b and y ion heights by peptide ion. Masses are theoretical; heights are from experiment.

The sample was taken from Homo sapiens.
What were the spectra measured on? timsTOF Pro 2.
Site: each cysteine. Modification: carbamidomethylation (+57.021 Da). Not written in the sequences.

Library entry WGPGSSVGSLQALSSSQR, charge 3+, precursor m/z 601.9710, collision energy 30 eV
* 339.182 <999> y6^2
* 477.242 <524> y4
* 564.274 <672> y5
* 677.358 <590> y6
* 748.395 <180> y7
* 815.368 <442> b9
* 876.453 <639> y8
* 1056.511 <213> b11

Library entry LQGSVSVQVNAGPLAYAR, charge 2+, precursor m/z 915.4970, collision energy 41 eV
* 242.150 <337> b2
* 246.156 <121> y2
* 299.171 <254> b3
* 386.203 <337> b4
* 409.219 <464> y3
* 480.257 <287> y4
* 485.272 <281> b5
* 572.304 <348> b6
* 593.341 <364> y5
* 671.372 <370> b7
* 690.393 <486> y6
* 747.415 <331> y7
* 799.431 <524> b8
* 818.452 <541> y8
* 898.499 <315> b9
* 932.495 <635> y9
* 1012.542 <110> b10
* 1031.563 <149> y10
* 1083.579 <121> b11
* 1140.601 <61> b12
* 1159.622 <767> y11
* 1258.690 <171> y12
* 1345.722 <999> y13
* 1350.738 <210> b14
* 1421.775 <55> b15
* 1444.791 <265> y14
* 1531.823 <144> y15
* 1584.838 <55> b16
* 1588.844 <309> y16

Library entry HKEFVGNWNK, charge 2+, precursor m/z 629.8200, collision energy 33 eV
* 266.161 <901> b2
* 395.204 <979> b3
* 618.299 <999> y5
* 641.341 <823> b5
* 698.362 <783> b6
* 717.368 <920> y6
* 812.405 <274> b7
* 864.436 <490> y7
* 993.479 <920> y8
* 998.484 <196> b8
* 1112.527 <215> b9
* 1121.574 <196> y9

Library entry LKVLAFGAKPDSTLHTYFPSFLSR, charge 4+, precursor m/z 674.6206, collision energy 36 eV
* 341.255 <743> b3
* 525.376 <244> b5
* 609.336 <280> y5
* 706.388 <560> y6
* 778.399 <512> y13^2
* 853.457 <597> y7
* 884.439 <999> y15^2
* 984.005 <500> y17^2
* 1016.520 <475> y8
* 1087.586 <122> b20^2
* 1117.568 <597> y9
* 1254.627 <158> y10

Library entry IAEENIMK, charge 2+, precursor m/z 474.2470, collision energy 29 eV
* 278.153 <267> y2
* 314.171 <523> b3
* 391.237 <430> y3
* 443.214 <534> b4
* 505.280 <999> y4
* 557.257 <383> b5
* 634.323 <279> y5
* 670.341 <837> b6
* 763.365 <941> y6
* 834.403 <779> y7

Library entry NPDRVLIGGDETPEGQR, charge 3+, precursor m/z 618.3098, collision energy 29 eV
* 489.242 <579> y4
* 519.272 <815> b10^2
* 586.294 <999> y5
* 634.318 <539> b12^2
* 636.315 <302> y12^2
* 687.342 <158> y6
* 695.383 <946> b6
* 808.468 <131> b7
* 816.385 <131> y7
* 869.940 <513> y16^2
* 1045.454 <736> y10
* 1158.539 <145> y11
* 1166.580 <329> b11
* 1267.628 <447> b12

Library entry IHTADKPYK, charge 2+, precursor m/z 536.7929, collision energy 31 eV
* 251.150 <195> b2
* 352.198 <276> b3
* 407.229 <999> y3
* 423.235 <811> b4
* 535.324 <201> y4
* 538.262 <189> b5
* 666.357 <276> b6
* 721.388 <201> y6
* 763.410 <63> b7
* 822.436 <151> y7

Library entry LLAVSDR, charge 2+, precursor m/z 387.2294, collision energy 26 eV
* 227.175 <113> b2
* 377.178 <325> y3
* 476.246 <472> y4
* 547.283 <999> y5
* 660.367 <605> y6

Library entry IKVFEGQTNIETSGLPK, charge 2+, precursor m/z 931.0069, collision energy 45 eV
* 242.186 <618> b2
* 244.166 <494> y2
* 341.255 <606> b3
* 414.271 <258> y4
* 488.323 <550> b4
* 501.303 <528> y5
* 602.351 <292> y6
* 617.366 <258> b5
* 674.387 <292> b6
* 731.393 <258> y7
* 802.446 <157> b7
* 903.493 <146> b8
* 958.520 <730> y9
* 1017.536 <696> b9
* 1059.568 <348> y10
* 1130.620 <191> b10
* 1187.627 <236> y11
* 1244.648 <999> y12
* 1259.663 <123> b11
* 1360.711 <281> b12
* 1373.691 <112> y13
* 1504.764 <281> b14
* 1520.759 <550> y14
* 1617.848 <539> b15
* 1619.828 <640> y15

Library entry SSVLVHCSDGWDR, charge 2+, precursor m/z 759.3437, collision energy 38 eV
* 274.140 <999> b3
* 387.224 <551> b4
* 476.225 <758> y3
* 486.292 <517> b5
* 533.247 <620> y4
* 623.351 <190> b6
* 648.274 <396> y5
* 735.306 <758> y6
* 895.336 <723> y7
* 985.441 <190> b9
* 1032.395 <758> y8
* 1131.464 <172> y9
* 1244.548 <448> y10
* 1343.568 <879> b12

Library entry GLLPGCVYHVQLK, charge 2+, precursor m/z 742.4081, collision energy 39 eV
* 284.197 <205> b3
* 388.255 <571> y3
* 487.324 <999> y4
* 624.383 <660> y5
* 697.370 <544> b7
* 787.446 <749> y6
* 886.515 <339> y7
* 997.492 <223> b9
* 1046.545 <312> y8
* 1103.567 <223> y9
* 1200.619 <580> y10
* 1224.619 <330> b11

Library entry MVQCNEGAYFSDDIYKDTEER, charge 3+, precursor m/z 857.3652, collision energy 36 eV
* 359.175 <721> b3
* 389.190 <958> y6^2
* 470.722 <416> y7^2
* 519.205 <194> b4
* 534.252 <999> y4
* 584.778 <333> y9^2
* 642.291 <527> y10^2
* 649.279 <319> y5
* 685.807 <680> y11^2
* 759.341 <139> y12^2
* 762.291 <958> b6
* 777.374 <139> y6
* 819.312 <194> b7
* 840.873 <375> y13^2
* 890.349 <347> b8
* 904.902 <791> y15^2
* 969.424 <166> y16^2
* 1026.445 <291> y17^2
* 1053.413 <583> b9
* 1053.521 <583> y8
* 1106.460 <555> y18^2
* 1168.548 <597> y9
* 1170.490 <347> y19^2
* 1517.675 <166> y12